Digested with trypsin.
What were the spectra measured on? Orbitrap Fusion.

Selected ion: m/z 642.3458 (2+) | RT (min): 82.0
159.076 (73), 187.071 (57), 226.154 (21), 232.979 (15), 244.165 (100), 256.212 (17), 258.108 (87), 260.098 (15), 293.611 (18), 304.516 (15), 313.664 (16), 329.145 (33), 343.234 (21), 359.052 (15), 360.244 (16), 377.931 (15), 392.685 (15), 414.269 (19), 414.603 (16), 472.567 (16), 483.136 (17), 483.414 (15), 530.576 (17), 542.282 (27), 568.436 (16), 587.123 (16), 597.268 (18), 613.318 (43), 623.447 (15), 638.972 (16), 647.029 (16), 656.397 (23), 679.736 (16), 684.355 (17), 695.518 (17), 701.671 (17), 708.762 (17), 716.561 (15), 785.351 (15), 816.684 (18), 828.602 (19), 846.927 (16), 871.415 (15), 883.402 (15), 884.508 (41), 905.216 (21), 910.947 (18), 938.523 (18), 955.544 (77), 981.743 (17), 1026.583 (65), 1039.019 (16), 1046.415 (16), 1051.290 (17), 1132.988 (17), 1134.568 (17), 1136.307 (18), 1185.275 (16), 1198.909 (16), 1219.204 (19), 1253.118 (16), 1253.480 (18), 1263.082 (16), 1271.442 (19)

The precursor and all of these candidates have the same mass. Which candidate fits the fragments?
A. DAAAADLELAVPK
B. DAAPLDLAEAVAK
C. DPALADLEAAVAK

A fits best. Matched b and y ions by option: 10 for A, 3 for B and 0 for C.

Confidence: 0.99
Peak assignments: y2 at 244.17, y3 at 343.23, y4 at 414.27, y6 at 656.40, y8 at 884.51, y9 at 955.54, y10 at 1026.58, b2 at 187.07, b3 at 258.11, b4 at 329.15, y2-18 at 226.15, y9-17 at 938.52, a2 at 159.08